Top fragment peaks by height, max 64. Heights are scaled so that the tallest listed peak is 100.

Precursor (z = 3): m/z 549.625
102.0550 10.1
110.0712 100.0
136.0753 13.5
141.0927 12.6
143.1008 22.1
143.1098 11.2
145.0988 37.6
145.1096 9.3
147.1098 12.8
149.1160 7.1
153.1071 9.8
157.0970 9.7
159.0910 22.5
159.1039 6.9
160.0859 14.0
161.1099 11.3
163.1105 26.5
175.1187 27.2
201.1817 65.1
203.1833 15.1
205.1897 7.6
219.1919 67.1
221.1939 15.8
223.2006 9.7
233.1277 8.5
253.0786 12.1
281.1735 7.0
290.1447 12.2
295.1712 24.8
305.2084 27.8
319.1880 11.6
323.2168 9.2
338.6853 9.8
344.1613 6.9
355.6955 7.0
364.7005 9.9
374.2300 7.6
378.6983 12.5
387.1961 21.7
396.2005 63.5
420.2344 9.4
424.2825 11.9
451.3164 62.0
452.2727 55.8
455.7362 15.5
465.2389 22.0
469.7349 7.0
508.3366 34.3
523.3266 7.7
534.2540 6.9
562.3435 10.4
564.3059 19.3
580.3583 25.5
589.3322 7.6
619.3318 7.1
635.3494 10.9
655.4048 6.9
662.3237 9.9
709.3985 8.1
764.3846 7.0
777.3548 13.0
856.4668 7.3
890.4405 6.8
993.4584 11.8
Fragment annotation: {"451.3164": "y1+ +K[iTRAQ8plex]", "580.3583": "y2+ +E", "709.3985": "y3+ +E", "856.4668": "y4+ +F", "452.2727": "b1+ +[iTRAQ8plex]-F", "589.3322": "b2+ +H", "295.1712": "b2++", "338.6853": "b3++ +S", "396.2005": "b4++ +D", "469.7349": "b5++ +F", "534.2540": "b6++ +E", "562.3435": "y2-H2O+", "387.1961": "b4-H2O++", "424.2825": "a1+", "102.0550": "imm(E)", "110.0712": "imm(H)", "305.2084": "tag ion"}
Sequences that fit:
1. [iTRAQ8plex]-FHSDFEEK[iTRAQ8plex] [99%]
PTMs: an iTRAQ 8-plex tag on the N-terminus and an iTRAQ 8-plex tag on K8; Chemical formula: C61[13C]14H111N17[15N]2O22; Explained intensity: 39%; Bond coverage: 7 of 7; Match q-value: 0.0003; Protein's organism: Penaeus vannamei; Residues whose order the peaks leave open: none

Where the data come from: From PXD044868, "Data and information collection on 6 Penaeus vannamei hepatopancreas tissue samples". Sample origin: Penaeus vannamei. Recorded for this sample: material: hepatopancreas; treatment: white spot syndrome virus infection; time: 12 h post infection. Digestion was done with trypsin. Spectra were acquired on Q Exactive HF.